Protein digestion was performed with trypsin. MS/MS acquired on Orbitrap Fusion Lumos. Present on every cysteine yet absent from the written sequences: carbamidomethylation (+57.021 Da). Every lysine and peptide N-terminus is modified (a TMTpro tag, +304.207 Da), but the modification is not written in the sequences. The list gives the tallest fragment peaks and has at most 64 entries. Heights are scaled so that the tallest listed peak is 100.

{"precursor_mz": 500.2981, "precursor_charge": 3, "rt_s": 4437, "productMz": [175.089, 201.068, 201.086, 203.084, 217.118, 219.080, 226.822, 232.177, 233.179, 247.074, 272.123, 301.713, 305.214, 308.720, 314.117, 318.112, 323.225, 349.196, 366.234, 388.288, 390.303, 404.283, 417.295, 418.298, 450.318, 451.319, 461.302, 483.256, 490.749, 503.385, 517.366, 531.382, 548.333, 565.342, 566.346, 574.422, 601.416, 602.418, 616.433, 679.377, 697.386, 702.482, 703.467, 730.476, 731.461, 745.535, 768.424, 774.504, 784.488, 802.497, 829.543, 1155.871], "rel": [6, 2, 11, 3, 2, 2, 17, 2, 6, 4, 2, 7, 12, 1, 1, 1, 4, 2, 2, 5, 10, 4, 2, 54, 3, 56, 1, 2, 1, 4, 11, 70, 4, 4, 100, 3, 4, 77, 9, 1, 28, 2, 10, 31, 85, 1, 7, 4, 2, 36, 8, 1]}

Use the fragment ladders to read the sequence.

The precursor ion at m/z 500.2981 carries charge 3+, so its neutral mass is 1497.872 Da.

y series, read from the C-terminus, beginning at water plus a proton (19.018):
y1 451.319: +432.301 = K(+304.21)
y2 566.346: +115.027 = D
y3 697.386: +131.040 = M
y4 768.424: +71.038 = A
What is left from the last y ion to MH+: 730.46 = a stretch that the mass alone does not identify

The b ions, taken from the N-terminus, build up from a proton (1.007):
b1 418.298: +417.291 = L/I with the terminal +304.21
b2 531.382: +113.084 = L/I
b3 602.418: +71.036 = A
b4 731.461: +129.043 = E
b5 802.497: +71.036 = A
From the end of the b ladder to the whole peptide (MH+, less water): 678.37 = a stretch that the mass alone does not identify

Peptide matched to the spectrum: LIAEAMDK, computed mass 1497.872 Da. The steps do not tell L from I, so the letters chosen there are not shown by the ladders.

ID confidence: 99%
Assigned peaks:
  451.319 y1
  566.346 y2
  697.386 y3
  349.196 y3 2+
  768.424 y4
  418.298 b1
  531.382 b2
  602.418 b3
  731.461 b4
  802.497 b5
  548.333 y2-H2O
  679.377 y3-H2O
  784.488 b5-H2O
  390.303 a1
  503.385 a2
  574.422 a3
  703.467 a4
  774.504 a5
  175.089 int AM-CO
  201.086 int AE
  203.084 int AM
  219.080 int MD-CO
  247.074 int MD
  272.123 int AEA
  318.112 int AMD
  305.214 intact tag